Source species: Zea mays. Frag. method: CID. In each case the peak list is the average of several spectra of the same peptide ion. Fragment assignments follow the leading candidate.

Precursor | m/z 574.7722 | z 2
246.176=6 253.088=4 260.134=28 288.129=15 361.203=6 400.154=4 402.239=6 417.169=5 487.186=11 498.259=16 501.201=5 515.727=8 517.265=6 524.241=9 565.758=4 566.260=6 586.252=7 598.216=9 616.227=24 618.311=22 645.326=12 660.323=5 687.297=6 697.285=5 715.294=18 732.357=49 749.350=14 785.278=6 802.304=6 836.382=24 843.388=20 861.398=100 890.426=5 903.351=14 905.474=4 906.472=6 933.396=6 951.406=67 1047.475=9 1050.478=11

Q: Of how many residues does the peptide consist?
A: Residue count: 9.

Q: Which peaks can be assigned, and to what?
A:
* 246.176 = y2
* 361.203 = y3
* 498.259 = y4
* 645.326 = y5
* 732.357 = y6
* 861.398 = y7
* 1047.475 = y8
* 524.241 = y8^2+
* 288.129 = b2
* 417.169 = b3
* 903.351 = b7
* 843.388 = y7-18
* 515.727 = y8-17^2+
* 260.134 = a2
* 565.758 = precursor-18^2+
* 253.088 = internal-HD
* 400.154 = internal-FHD
* 487.186 = internal-SFHD
* 501.201 = internal-ESFH

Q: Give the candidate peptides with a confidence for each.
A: {"TWESFHDVK": "confident"}

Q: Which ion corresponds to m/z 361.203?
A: m/z 361.203 is labelled y3, which refers to the last 3 residues (DVK), charge 1+.

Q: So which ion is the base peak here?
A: m/z: 861.398 | Ion: y7 | Description: the last 7 residues (ESFHDVK), charge 1+

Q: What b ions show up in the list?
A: b2, b3 and b7.

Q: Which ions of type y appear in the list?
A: y2, y3, y4, y5, y6, y7 and y8.